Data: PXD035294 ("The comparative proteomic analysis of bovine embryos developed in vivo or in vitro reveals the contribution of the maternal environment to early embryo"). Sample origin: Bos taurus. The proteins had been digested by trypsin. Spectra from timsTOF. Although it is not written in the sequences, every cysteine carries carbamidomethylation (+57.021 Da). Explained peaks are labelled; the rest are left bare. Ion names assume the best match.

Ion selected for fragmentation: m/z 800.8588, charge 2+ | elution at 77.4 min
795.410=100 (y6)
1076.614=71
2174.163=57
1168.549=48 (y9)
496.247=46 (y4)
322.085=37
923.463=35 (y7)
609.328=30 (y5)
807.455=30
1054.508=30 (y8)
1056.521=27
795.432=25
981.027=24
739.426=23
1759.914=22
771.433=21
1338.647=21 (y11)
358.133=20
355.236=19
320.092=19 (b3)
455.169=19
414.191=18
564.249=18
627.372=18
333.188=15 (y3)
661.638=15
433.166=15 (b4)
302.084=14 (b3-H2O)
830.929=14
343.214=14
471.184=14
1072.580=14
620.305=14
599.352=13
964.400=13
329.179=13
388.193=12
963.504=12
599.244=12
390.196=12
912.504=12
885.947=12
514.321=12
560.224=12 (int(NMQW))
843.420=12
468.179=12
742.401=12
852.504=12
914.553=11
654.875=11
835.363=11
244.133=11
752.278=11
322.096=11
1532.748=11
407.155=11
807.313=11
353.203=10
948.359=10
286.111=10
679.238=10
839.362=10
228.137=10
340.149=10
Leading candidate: DM[+15.9949]GLNMQWLYSAR
Est. probability: 99%
Next best: -
Modifications: oxidation on M2; Molecular formula: C69H105N19O21S2; Backbone bonds with an ion: 9 of 12; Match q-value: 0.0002; From protein: Transferrin receptor protein 1 (TFRC, A0AAA9U1C1); Protein positions: 680-692; Protein's organism: Bos taurus; Residues whose order the peaks leave open: D1-M2, S11-R13